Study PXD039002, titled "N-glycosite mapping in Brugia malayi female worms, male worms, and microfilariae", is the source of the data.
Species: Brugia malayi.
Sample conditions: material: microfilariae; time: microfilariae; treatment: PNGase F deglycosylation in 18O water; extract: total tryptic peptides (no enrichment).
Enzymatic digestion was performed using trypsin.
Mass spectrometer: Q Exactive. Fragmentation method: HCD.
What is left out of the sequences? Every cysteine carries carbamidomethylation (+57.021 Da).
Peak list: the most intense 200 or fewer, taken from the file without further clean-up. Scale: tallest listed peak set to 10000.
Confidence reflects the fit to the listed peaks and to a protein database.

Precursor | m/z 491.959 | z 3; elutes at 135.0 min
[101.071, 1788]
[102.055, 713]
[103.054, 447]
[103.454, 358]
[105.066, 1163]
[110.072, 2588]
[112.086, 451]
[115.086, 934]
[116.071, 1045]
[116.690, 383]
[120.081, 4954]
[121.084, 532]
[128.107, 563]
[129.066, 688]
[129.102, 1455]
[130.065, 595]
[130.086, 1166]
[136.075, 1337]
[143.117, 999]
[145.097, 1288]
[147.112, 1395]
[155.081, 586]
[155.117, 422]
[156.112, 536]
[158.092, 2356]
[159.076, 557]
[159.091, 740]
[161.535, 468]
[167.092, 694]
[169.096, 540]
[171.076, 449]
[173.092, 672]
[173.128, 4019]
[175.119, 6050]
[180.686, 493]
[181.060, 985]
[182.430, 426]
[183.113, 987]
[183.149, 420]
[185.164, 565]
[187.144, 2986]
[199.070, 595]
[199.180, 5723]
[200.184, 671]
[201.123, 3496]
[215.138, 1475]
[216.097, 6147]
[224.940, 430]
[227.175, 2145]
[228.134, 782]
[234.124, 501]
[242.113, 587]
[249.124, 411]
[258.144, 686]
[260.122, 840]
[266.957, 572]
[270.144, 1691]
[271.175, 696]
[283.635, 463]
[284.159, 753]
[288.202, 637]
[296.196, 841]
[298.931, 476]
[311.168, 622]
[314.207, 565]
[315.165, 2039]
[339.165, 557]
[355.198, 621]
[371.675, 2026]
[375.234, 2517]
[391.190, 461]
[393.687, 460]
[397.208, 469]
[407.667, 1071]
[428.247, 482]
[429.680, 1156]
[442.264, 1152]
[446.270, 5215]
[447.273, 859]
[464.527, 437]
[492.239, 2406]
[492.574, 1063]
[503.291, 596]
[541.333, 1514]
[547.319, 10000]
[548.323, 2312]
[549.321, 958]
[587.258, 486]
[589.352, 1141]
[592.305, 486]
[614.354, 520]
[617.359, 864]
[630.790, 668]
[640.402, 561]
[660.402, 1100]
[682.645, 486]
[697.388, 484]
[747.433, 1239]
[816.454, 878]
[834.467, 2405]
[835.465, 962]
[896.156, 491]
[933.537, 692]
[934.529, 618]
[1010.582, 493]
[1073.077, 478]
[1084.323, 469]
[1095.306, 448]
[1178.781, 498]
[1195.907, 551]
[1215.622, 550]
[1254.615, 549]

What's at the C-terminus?
Arginine (R)

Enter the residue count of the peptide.
Peptide length = 14 residues.

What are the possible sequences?
1. LISQVVSSITASLR (99%)

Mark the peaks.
[(547.319, "y5"), (175.119, "y1"), (199.180, "a2"), (446.270, "y4"), (375.234, "y3"), (834.467, "y8"), (158.092, "y1-NH3"), (548.323, "y5 isotope"), (227.175, "b2"), (315.165, "internal SQV"), (101.071, "immonium Q"), (541.333, "b5"), (747.433, "y7"), (442.264, "b4"), (660.402, "y6"), (835.465, "y8 isotope"), (549.321, "y5 2nd isotope"), (816.454, "y8-H2O"), (447.273, "y4 isotope"), (296.196, "b3-H2O"), (260.122, "internal TAS"), (271.175, "y2-NH3"), (933.537, "y9"), (200.184, "a2 isotope"), (288.202, "y2"), (242.113, "internal TAS-H2O"), (314.207, "b3"), (640.402, "b6"), (1010.582, "b10-H2O"), (428.247, "internal ISQV"), (112.086, "immonium R-NH3")]